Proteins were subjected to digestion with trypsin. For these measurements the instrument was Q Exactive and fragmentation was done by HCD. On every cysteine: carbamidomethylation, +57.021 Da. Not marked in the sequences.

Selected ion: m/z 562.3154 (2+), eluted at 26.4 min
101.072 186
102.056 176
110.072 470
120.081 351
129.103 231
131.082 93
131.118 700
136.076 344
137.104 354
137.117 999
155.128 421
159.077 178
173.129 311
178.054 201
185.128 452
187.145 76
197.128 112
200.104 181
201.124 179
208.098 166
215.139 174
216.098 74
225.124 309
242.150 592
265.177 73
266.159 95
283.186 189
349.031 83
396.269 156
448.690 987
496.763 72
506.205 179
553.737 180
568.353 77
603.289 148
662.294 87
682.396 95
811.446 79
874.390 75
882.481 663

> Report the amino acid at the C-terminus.
Lysine (K).

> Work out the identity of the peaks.
155.128 (y1 +K[+8.0142]), 283.186 (y2 +Q), 396.269 (y3 +L), 568.353 (y5 +TA), 682.396 (y6 +N), 811.446 (y7 +E), 882.481 (y8 +A), 242.150 (b2 +LQ), 137.117 (y1-H2O), 265.177 (y2-H2O), 266.159 (y2-NH3), 496.763 (y9-H2O(2+)), 225.124 (b2-NH3), 101.072 (immonium Q), 102.056 (immonium E)

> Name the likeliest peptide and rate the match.
LQAENTALQK[+8.0142] (prob. 99%)

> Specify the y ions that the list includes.
y1, y2, y3, y5, y6, y7 and y8.